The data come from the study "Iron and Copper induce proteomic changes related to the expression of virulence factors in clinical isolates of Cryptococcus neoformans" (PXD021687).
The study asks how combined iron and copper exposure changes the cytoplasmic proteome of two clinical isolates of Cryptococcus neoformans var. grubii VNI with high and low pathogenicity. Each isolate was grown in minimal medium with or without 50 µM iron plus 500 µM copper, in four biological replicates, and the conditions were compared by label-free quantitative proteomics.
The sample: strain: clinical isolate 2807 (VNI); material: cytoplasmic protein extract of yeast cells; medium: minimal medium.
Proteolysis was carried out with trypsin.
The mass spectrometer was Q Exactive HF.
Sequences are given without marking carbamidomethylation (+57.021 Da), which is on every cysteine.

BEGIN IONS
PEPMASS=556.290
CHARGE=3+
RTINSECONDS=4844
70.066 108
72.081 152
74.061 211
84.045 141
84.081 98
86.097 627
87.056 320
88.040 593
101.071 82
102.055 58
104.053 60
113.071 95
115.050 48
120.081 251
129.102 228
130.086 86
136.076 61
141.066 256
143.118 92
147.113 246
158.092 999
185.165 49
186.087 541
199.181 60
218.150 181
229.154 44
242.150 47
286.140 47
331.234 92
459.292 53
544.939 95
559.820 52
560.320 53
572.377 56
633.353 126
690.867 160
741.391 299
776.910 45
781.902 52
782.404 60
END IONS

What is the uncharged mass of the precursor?
The expression (m/z − 1.00728) × 3 evaluates to 1665.848 Da.

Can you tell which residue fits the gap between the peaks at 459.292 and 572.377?
The peaks are 113.085 apart, matching leucine or isoleucine (L/I) with residue mass 113.084.

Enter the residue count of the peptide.
Length: 14 residues.

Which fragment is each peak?
y1 147.113 | y1++ 74.061 | y2 218.150 | y3 331.234 | y4 459.292 | y5 572.377 | y9++ 559.820 | y10++ 633.353 | y11++ 690.867 | y12++ 741.391 | y13++ 776.910 | b2 186.087 | y1-H2O 129.102 | y1-NH3 130.086 | a1 87.056 | a2 158.092 | int. QI 242.150 | imm. Q-NH3 84.045 | imm. K-NH3 84.081 | imm. L/I 86.097 | imm. D 88.040 | imm. Q 101.071 | imm. F 120.081 | y9++ isotope 560.320

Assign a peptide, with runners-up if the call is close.
1. NATDFDRFQIQLAK (confidence 0.99)